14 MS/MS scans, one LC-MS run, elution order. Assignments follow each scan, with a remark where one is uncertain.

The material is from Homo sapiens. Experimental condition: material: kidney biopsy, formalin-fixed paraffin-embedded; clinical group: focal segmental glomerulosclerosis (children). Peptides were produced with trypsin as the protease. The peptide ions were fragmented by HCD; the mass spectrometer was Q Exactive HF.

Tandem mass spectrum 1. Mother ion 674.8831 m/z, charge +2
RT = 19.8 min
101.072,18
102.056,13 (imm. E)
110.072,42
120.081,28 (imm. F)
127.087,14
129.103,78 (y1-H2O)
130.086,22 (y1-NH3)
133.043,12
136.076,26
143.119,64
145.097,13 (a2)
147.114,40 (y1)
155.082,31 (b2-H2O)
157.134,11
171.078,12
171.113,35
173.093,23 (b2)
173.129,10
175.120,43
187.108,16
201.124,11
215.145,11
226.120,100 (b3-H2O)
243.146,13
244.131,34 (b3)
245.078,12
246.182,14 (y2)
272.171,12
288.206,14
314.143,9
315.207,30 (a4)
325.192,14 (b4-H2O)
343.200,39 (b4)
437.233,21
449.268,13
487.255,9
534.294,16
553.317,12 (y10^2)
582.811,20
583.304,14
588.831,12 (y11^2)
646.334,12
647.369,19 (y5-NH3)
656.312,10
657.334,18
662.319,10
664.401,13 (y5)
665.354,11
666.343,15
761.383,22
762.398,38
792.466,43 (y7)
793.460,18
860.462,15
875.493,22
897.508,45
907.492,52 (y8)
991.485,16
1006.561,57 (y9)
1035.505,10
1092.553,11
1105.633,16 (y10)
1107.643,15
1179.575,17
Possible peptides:
1. ATAVVDGAFK(me)EVK (0.65)
2. ATAVVDGAFKE(me)VK (0.25)
The fragments leave the site open.

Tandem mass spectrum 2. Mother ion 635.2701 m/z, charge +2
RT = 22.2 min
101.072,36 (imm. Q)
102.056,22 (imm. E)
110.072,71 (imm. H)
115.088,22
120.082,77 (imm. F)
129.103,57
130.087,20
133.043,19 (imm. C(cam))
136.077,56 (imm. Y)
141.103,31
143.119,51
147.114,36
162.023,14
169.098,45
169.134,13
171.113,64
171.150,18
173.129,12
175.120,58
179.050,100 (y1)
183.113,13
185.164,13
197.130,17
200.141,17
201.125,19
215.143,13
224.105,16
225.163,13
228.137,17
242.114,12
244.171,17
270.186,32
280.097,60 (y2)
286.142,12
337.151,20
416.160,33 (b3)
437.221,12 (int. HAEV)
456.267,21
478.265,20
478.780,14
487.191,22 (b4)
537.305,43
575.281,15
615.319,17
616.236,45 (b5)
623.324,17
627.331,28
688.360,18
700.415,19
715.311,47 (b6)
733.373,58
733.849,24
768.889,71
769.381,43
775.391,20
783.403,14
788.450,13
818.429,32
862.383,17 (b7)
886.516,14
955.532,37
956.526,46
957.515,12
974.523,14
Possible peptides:
1. DYHAEVFQTC(cam) (0.99)

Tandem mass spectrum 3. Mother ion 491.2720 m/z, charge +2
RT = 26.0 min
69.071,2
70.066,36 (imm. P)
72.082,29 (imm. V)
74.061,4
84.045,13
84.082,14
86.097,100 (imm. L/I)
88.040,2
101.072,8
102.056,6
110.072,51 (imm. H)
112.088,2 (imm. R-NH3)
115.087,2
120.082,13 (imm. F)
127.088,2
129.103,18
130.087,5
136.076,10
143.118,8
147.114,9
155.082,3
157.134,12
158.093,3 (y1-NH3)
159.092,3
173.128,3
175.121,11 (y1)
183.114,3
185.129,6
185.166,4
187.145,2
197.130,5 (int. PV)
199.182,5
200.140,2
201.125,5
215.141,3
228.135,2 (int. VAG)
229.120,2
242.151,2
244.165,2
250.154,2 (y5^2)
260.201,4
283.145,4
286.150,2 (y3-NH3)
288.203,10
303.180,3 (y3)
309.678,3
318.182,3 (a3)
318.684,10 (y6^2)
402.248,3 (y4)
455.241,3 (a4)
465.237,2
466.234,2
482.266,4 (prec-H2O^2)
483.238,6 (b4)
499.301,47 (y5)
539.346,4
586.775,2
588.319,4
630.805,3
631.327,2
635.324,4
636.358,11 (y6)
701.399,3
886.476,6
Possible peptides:
1. (fo)-FGIHPVAGR (0.75)
2. none of these (0.25)

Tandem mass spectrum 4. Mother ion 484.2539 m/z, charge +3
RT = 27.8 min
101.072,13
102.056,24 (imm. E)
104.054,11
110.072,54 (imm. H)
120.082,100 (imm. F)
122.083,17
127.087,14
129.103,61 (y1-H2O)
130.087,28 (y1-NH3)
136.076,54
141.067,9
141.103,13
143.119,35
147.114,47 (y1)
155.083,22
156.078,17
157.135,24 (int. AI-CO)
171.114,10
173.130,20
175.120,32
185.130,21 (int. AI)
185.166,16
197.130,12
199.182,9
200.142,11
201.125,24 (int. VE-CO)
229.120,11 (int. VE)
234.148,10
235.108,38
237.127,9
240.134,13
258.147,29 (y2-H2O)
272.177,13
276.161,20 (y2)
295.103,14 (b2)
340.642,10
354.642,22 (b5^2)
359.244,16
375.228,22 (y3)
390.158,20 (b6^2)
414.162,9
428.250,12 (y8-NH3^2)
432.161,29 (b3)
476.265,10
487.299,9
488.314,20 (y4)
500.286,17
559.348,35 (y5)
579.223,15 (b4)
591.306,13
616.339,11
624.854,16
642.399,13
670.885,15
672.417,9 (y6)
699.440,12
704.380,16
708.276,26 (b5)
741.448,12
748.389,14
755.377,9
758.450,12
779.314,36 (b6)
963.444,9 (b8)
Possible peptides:
1. (fo)-EHHFEAIALVEK (0.85)
2. none of these (0.15)

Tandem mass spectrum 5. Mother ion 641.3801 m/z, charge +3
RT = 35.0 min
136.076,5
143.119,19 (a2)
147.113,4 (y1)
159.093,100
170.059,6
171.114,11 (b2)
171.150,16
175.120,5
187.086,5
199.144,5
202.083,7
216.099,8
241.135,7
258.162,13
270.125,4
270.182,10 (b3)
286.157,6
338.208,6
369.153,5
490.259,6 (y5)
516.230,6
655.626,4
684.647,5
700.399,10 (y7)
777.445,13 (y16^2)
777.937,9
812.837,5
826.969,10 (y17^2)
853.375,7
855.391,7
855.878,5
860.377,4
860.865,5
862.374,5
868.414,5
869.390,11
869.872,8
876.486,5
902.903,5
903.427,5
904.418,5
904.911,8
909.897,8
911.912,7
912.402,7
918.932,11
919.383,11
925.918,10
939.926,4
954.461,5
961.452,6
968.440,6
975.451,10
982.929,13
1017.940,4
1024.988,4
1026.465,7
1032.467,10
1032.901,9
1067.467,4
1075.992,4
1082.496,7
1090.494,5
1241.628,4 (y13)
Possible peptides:
1. GIVVGIK(me)LDQGGAPLAGTNK (0.30)
2. GIVVGIKLD(me)QGGAPLAGTNK (0.05)
3. none of these (0.65)
The fragments leave the site open.

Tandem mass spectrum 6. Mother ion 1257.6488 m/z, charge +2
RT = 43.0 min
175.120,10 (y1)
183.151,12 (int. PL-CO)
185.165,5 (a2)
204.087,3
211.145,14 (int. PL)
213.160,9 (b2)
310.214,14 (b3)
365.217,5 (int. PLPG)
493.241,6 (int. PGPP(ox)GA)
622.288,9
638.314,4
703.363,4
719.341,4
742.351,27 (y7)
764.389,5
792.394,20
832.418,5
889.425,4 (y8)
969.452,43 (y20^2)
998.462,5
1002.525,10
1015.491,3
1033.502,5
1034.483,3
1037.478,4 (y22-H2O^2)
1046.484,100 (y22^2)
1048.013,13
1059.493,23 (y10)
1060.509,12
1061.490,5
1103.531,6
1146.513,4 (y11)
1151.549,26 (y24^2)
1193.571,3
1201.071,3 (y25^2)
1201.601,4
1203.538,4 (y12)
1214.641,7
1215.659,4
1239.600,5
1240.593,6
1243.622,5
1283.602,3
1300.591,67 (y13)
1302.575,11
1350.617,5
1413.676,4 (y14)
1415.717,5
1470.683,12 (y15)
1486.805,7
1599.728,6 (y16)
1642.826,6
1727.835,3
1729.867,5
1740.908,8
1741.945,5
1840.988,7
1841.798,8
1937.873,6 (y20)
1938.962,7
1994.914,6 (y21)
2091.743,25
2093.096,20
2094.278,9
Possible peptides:
1. IVPLPGPP(ox)GAEGLPGSP(ox)GFP(ox)GPQGDR (0.65)
2. none of these (0.35)

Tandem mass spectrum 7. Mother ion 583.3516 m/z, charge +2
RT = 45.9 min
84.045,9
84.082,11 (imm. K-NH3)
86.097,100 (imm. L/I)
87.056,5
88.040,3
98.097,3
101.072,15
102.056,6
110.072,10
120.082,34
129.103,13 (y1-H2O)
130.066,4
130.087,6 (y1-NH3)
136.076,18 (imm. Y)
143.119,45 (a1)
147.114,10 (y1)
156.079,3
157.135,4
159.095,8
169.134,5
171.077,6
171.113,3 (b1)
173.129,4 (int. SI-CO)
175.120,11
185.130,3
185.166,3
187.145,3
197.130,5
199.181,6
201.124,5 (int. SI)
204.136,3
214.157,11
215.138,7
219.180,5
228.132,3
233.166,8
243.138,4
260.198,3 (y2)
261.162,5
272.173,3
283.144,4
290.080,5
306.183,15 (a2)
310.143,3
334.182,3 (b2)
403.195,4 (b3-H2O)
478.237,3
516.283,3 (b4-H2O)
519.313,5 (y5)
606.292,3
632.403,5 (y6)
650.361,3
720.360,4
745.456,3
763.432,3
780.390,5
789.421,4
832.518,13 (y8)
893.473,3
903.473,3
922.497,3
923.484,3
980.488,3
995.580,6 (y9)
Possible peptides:
1. (cam)-LYSILGTTLK (0.75)
2. none of these (0.25)

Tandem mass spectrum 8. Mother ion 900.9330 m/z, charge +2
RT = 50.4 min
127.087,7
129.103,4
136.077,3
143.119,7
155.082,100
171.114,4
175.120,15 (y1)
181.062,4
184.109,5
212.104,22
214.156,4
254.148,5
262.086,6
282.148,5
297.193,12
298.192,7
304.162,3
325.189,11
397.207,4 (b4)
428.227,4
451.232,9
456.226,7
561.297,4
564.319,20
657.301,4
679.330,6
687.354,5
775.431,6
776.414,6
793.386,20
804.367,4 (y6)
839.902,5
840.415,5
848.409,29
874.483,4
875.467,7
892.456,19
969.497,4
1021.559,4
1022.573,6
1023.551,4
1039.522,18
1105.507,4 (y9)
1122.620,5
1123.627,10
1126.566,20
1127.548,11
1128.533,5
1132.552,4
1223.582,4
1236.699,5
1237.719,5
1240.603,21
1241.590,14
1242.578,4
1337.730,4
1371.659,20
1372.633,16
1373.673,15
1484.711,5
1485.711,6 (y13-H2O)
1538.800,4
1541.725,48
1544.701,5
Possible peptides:
1. (fo)-TPAVEGLTEAEEEELR (0.25)
2. PGPC(cam)SSAAAAGPC(cam)RRER picked at isotope +1 (0.10)
3. none of these (0.65)
Different peptides fit this precursor.

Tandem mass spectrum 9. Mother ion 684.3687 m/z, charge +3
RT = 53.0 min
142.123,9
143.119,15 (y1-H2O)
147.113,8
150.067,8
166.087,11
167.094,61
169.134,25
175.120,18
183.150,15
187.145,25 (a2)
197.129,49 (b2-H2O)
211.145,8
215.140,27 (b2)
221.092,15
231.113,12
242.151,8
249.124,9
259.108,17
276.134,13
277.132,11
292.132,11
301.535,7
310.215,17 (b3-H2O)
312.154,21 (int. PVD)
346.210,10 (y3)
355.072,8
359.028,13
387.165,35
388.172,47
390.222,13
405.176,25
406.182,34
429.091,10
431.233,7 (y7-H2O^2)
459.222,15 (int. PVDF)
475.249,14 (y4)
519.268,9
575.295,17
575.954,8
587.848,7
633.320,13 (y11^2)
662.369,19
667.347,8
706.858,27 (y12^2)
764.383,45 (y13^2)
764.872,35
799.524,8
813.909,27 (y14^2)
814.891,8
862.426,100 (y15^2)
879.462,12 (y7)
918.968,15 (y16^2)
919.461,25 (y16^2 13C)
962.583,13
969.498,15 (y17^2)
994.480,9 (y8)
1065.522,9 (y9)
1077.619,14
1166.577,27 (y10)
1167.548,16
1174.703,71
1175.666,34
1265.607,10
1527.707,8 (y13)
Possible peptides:
1. ITLPVDFVTADK(me)FDENAK(me) (0.50)
2. ITLPVDFVTADKFD(me)ENAK(me) (0.15)
3. ITLPVDFVTADK(me)FDE(me)NAK (0.15)
4. none of these (0.20)
The fragments leave the site open.

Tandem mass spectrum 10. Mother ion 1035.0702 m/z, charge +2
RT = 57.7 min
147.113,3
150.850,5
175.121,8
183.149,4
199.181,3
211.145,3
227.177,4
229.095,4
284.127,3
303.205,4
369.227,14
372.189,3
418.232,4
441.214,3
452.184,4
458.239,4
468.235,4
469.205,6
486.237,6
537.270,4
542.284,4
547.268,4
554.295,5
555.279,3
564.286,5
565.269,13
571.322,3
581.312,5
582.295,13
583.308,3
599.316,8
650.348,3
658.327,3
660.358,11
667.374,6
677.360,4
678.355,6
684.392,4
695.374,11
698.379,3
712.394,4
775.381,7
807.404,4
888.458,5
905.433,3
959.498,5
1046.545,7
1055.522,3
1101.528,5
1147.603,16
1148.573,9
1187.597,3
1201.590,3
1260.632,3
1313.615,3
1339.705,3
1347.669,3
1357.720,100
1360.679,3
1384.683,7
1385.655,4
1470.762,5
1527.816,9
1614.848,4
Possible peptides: not identified

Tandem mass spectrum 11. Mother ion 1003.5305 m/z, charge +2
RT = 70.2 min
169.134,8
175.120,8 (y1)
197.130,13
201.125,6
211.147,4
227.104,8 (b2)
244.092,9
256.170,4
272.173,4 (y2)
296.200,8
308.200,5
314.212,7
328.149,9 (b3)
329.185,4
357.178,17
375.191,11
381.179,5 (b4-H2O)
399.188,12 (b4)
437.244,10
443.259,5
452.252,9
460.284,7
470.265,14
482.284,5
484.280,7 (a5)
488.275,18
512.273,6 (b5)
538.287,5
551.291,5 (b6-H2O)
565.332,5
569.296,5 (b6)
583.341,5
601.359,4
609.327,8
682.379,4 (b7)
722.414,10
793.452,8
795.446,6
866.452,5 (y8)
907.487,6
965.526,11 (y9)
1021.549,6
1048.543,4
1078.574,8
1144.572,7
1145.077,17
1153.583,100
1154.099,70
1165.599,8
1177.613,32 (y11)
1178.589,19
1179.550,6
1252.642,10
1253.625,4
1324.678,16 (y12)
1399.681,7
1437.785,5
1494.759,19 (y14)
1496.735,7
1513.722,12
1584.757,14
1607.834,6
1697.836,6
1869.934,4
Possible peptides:
1. PETAIGLFPDVGGGYFLPR (0.99)

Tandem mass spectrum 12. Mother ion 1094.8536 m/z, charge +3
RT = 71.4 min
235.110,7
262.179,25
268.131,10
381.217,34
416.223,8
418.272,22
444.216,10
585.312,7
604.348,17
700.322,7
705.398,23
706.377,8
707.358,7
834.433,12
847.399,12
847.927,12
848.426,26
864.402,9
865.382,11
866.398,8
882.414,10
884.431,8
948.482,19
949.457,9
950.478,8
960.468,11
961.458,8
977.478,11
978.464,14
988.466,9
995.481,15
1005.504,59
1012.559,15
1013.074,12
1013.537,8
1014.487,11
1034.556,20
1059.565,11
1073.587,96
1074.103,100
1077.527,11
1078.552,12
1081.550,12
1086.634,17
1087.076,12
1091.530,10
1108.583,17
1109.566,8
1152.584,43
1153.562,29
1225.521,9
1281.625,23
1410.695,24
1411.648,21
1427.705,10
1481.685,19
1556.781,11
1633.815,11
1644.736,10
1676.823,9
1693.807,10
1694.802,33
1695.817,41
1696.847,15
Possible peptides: no reliable match

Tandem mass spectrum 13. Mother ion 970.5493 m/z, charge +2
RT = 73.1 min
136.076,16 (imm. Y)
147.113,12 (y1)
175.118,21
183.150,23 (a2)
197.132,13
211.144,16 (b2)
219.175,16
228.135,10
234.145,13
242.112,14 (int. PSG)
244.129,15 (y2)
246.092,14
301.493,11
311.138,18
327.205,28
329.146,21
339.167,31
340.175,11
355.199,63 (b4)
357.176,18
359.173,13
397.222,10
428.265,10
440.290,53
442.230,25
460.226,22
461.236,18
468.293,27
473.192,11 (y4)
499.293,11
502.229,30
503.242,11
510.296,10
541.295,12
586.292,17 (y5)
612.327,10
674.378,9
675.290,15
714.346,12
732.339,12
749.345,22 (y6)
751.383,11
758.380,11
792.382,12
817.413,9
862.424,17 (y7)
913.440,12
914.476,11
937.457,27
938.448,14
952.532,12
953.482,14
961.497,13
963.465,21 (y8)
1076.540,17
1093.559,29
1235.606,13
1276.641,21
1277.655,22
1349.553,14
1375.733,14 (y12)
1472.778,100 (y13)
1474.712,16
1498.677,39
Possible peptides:
1. LPSGLPVSLLTLYLDNN(-nh3)K (0.55)
2. LPSGLPVSLLTLYLDN(-nh3)NK (0.20)
3. none of these (0.25)
The fragments leave the site open.

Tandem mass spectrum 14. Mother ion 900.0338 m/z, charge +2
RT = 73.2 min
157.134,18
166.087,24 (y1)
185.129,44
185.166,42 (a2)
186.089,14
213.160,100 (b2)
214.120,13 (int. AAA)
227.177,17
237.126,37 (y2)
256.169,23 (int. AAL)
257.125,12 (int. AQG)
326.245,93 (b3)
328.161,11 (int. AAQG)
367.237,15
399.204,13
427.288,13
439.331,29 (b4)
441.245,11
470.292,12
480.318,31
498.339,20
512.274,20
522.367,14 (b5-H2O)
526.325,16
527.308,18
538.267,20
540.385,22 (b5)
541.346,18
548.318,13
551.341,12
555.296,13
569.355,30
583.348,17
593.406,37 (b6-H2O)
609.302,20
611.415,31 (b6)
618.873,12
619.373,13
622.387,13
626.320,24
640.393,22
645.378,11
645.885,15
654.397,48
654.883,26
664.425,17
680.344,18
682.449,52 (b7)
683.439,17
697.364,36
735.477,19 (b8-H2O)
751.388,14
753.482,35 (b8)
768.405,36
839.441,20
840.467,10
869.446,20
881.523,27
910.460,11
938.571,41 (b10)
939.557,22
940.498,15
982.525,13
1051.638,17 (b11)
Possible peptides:
1. VIILTAAAQGIGQAAALAF (0.99)